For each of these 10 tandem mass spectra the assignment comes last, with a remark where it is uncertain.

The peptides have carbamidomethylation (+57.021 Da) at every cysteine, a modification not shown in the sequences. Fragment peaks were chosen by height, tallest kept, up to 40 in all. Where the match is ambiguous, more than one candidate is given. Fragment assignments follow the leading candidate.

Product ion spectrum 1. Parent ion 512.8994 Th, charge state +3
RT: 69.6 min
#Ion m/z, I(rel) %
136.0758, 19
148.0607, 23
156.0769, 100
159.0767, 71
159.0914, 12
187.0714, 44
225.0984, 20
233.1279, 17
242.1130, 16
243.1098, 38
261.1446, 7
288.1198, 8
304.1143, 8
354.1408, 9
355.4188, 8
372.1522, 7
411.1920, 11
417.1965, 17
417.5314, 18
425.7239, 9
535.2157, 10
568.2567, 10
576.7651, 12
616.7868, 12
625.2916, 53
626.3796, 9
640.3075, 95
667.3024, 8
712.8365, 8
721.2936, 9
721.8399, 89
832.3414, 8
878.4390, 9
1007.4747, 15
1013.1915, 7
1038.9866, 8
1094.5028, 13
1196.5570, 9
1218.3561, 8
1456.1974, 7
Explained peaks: 156.0769 y1; 159.0767 a2; 625.2916 y9^2+; 187.0714 b2; 243.1098 y2; 225.0984 y2-H2O; 136.0758 imm Y; 417.5314 y9^3+ M+1; 417.1965 y9^3+; 159.0914 imm W; 576.7651 y8^2+; 568.2567 y8-NH3^2+; 535.2157 y4; 721.2936 y5; 354.1408 y3-H2O; 667.3024 y10-NH3^2+; 288.1198 b3; 372.1522 y3
Match: DATPFRQWYESH (prob. 99%)
Modified residues: none
Backbone bonds with an ion: 8 of 11

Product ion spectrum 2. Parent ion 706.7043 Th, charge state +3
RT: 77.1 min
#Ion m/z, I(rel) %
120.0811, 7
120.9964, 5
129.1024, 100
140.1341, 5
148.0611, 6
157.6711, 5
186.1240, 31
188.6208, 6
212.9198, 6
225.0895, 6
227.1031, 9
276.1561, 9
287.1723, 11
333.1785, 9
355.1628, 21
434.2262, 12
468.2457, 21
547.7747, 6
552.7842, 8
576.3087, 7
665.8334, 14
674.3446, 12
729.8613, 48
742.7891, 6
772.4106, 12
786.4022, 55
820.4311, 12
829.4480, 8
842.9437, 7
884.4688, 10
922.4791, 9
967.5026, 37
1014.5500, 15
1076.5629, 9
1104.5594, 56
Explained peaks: 1104.5594 b9; 786.4022 b13^2+; 729.8613 b12^2+; 967.5026 b8; 186.1240 GK internal; 468.2457 PEQL internal; 355.1628 PEQ internal; 1014.5500 y9; 665.8334 b11^2+; 820.4311 b7; 434.2262 y4; 287.1723 TGK internal; 884.4688 b15-H2O^2+; 227.1031 PE internal; 333.1785 y3; 276.1561 y2; 1076.5629 a9; 552.7842 b9^2+; 120.0811 imm F; 576.3087 y10^2+; 842.9437 b14^2+; 148.0611 y1
Match: TGTYRQLFHPEQLITGKE (prob. 99%)
Modified residues: none
Backbone bonds with an ion: 10 of 17

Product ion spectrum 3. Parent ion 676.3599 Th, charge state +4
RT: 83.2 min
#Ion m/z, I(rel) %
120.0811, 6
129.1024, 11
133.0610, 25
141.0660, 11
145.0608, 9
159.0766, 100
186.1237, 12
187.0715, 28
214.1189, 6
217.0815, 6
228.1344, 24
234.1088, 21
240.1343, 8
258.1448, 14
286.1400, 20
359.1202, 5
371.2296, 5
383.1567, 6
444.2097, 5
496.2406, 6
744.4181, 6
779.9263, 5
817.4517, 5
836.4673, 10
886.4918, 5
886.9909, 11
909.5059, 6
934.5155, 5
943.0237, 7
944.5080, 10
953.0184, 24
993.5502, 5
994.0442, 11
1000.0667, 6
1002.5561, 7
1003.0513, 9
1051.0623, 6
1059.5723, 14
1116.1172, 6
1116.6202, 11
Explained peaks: 159.0766 a2; 187.0715 b2; 133.0610 y1; 953.0184 y17^2+; 228.1344 LN internal; 234.1088 y2; 286.1400 N(deam)GI internal; 258.1448 EK internal; 1059.5723 y19^2+; 186.1237 NV-CO internal; 994.0442 y18-NH3^2+; 1116.6202 y20^2+ M+1; 944.5080 y17-NH3^2+; 1003.0513 y18^2+ M+1; 240.1343 EK-H2O internal; 1002.5561 y18^2+; 1051.0623 y19-NH3^2+; 744.4181 y20^3+; 909.5059 y16^2+; 217.0815 y2-NH3; 214.1189 NV internal; 1116.1172 y20^2+; 359.1202 b4; 993.5502 y18-H2O^2+; 371.2296 IEK internal
Match: DAN(deam)GILNVSAIEKTTNKENKITITN (prob. 85%)
Modified residues: deamidation on N3
Backbone bonds with an ion: 9 of 24

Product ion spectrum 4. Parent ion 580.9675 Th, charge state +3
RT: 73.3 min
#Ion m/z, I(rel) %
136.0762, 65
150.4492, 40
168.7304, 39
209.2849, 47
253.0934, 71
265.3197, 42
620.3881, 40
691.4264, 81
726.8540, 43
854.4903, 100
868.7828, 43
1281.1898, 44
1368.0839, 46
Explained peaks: 854.4903 y7; 691.4264 y6; 253.0934 b2; 136.0762 imm Y; 620.3881 y5
Match: DHKFDLMYAKRAFV (prob. 90%)
Modified residues: none
Backbone bonds with an ion: 4 of 13

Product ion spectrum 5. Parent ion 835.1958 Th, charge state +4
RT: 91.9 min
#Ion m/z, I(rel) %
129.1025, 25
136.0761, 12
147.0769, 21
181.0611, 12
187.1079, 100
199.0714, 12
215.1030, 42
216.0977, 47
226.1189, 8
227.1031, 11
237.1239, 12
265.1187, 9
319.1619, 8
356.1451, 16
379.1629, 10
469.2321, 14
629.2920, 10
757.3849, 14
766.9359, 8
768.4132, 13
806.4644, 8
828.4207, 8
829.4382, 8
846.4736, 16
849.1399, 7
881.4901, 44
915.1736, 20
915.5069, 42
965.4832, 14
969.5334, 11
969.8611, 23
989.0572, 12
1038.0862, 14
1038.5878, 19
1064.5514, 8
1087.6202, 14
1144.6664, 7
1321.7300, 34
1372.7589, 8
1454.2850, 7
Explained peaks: 187.1079 a2; 216.0977 SQ internal; 881.4901 y23^3+; 215.1030 b2; 915.5069 y16-H2O^2+; 1321.7300 y23^2+; 969.8611 y25^3+ M+1; 915.1736 y24^3+; 1038.5878 y18^2+ M+1; 356.1451 PEE internal; 469.2321 PEEI internal; 1087.6202 y19^2+; 965.4832 y8; 1038.0862 y18^2+; 757.3849 y6; 237.1239 YT-CO internal; 136.0761 imm Y; 969.5334 y25^3+; 227.1031 PE internal; 379.1629 SQY internal; 629.2920 y5; 265.1187 YT internal; 766.9359 y13^2+; 1064.5514 y9; 828.4207 y7; 849.1399 y22^3+
Match: DVSQYTPEEIVVKTVDNKLLVHAKHEEKS as its M+2 isotope (prob. 90%)
Modified residues: none
Backbone bonds with an ion: 13 of 28

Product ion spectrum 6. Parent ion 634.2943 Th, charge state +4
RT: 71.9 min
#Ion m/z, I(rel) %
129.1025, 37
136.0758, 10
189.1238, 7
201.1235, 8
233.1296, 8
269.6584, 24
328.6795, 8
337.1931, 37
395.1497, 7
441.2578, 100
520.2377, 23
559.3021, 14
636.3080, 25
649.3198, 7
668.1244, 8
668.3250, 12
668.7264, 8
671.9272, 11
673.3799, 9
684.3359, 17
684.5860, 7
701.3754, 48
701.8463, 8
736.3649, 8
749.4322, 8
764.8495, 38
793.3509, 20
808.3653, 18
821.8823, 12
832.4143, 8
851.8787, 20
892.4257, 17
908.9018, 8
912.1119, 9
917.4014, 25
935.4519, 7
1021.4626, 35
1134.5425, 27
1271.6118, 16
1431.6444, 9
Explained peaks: 441.2578 b4; 701.3754 b6; 764.8495 y12^2+; 1021.4626 y8; 1134.5425 y9; 917.4014 y15^2+; 636.3080 y10^2+; 269.6584 b5^2+; 520.2377 y4; 793.3509 y6; 851.8787 y14^2+; 808.3653 y13^2+; 892.4257 y7; 1271.6118 y10; 821.8823 b14^2+; 136.0758 imm Y; 673.3799 a6; 1431.6444 y11; 201.1235 LS internal; 832.4143 b7; 395.1497 PCH internal
Match: GRINPYMSSPCHIEVCLSERE (prob. 99%)
Modified residues: only the fixed ones
Backbone bonds with an ion: 13 of 20

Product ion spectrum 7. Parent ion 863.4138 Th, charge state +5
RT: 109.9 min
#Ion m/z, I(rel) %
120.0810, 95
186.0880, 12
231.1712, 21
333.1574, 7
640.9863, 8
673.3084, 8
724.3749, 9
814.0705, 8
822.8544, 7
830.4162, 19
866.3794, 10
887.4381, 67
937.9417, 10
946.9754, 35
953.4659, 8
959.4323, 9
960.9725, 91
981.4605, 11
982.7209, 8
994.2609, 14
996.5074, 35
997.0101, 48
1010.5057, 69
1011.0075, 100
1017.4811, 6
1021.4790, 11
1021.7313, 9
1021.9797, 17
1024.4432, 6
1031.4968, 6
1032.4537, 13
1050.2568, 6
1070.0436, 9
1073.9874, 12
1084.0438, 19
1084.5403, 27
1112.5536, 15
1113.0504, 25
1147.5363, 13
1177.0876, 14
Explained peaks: 1011.0075 b18^2+ M+1; 120.0810 imm F; 960.9725 b17^2+; 1010.5057 b18^2+; 887.4381 b16^2+; 1084.5403 b19^2+ M+1; 1113.0504 b20^2+ M+1; 231.1712 y2; 830.4162 b15^2+; 1084.0438 b19^2+; 1112.5536 b20^2+; 1147.5363 y22^2+; 186.0880 GQ internal; 1073.9874 y21^2+; 981.4605 y19^2+; 937.9417 y18^2+; 724.3749 b13^2+; 640.9863 b17^3+; 333.1574 FGQ internal; 1031.4968 b10
Match: DSVRSGPFGQIFRPDNFVFGQSGAGN(deam)NWAKGHYTEGAELV (prob. 40%); or DSVRSGPFGQIFRPDNFVFGQSGAGNN(deam)WAKGHYTEGAELV (prob. 40%)
Same sequence; the site is what is uncertain.

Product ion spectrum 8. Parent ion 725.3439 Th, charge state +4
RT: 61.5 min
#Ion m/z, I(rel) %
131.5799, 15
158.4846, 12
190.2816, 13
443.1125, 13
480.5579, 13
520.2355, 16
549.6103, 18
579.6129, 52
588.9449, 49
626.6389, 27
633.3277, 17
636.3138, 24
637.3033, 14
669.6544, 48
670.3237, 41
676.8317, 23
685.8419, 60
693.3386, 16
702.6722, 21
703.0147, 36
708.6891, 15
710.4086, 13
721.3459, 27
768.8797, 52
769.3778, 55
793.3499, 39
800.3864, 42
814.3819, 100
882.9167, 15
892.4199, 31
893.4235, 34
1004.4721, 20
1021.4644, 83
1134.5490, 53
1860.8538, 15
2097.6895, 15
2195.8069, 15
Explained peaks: 814.3819 b14^2+; 1021.4644 y8; 685.8419 b12^2+; 1134.5490 y9; 588.9449 b15^3+; 669.6544 b17^3+; 793.3499 y6; 893.4235 y7 M+1; 892.4199 y7; 626.6389 b16^3+; 636.3138 y10^2+; 676.8317 b12-H2O^2+; 702.6722 b18^3+; 633.3277 y5; 520.2355 y4; 882.9167 b15^2+
Match: RAHGRINPYMSSPCHIEVCLSERE (prob. 90%)
Modified residues: only the fixed ones
Backbone bonds with an ion: 8 of 23

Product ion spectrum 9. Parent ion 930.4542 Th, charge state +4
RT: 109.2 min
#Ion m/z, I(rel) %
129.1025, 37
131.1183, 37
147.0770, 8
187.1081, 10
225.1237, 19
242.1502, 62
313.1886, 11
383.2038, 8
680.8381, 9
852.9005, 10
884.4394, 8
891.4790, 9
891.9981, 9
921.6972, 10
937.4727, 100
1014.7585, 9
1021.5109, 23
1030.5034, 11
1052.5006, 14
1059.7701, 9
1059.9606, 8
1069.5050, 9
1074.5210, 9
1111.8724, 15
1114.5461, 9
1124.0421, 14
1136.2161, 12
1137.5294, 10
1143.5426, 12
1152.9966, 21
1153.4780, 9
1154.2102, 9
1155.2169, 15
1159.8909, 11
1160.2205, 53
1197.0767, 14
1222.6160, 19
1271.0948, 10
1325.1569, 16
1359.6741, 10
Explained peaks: 937.4727 y9; 242.1502 b2; 1021.5109 y19-H2O^2+; 225.1237 b2-NH3; 1222.6160 y12; 1325.1569 y24^2+; 1052.5006 y10; 1197.0767 y21^2+; 1136.2161 y31^3+; 1030.5034 y19^2+; 313.1886 b3; 1159.8909 y32^3+; 1359.6741 y13; 852.9005 y16^2+; 1074.5210 y29^3+; 1114.5461 y20-H2O^2+
Match: LQAGQCGNQIGAKFWEIISEEHGIDPTGVYRGTS (prob. 90%)
Modified residues: only the fixed ones
Backbone bonds with an ion: 11 of 33

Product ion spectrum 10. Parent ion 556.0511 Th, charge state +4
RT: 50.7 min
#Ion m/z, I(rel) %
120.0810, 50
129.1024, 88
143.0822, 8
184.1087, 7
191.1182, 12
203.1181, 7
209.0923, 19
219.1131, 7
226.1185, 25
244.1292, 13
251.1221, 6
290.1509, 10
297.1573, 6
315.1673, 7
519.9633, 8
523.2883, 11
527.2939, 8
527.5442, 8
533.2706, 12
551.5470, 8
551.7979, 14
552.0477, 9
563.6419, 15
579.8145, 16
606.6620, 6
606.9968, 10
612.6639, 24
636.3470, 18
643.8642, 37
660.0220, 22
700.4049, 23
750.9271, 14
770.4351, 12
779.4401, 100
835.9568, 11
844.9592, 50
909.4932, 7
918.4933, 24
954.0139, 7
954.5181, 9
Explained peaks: 779.4401 y14^2+; 120.0810 imm F; 844.9592 y15^2+; 643.8642 y11^2+; 226.1185 b2-H2O; 612.6639 y16^3+; 918.4933 y16^2+; 700.4049 y12^2+; 660.0220 y18^3+; 636.3470 y17^3+; 579.8145 y10^2+; 563.6419 y15^3+; 551.7979 precursor-NH3^4+; 750.9271 y13^2+; 244.1292 b2; 770.4351 y14-H2O^2+; 191.1182 AF-CO internal; 533.2706 b5; 835.9568 y15-H2O^2+; 290.1509 AAF internal; 552.0477 precursor-NH3^4+ M+1; 954.5181 y17^2+ M+1; 527.2939 y19^4+; 143.0822 y2-H2O; 527.5442 y19^4+ M+1; 519.9633 y14^3+; 551.5470 precursor-H2O^4+; 315.1673 b3; 219.1131 AF internal; 909.4932 y16-H2O^2+; 954.0139 y17^2+; 297.1573 b3-H2O
Match: DKAAFMGTLKKDRIREEAAA (prob. 90%)
Modified residues: none
Backbone bonds with an ion: 10 of 19

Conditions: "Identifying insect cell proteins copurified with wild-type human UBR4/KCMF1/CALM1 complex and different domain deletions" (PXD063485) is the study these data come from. The analysed material came from Trichoplusia ni. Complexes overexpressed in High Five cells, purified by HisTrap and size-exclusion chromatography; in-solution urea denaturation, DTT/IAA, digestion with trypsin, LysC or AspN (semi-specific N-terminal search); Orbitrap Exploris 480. Sample details: strain: High Five cells; material: purified recombinant human UBR4/KCMF1/CALM1 complex with copurified insect proteins; extract: HisTrap affinity and size-exclusion purification. Proteins were digested with Asp-N. Peptides were fragmented with HCD and the spectra were recorded on Orbitrap Exploris 480.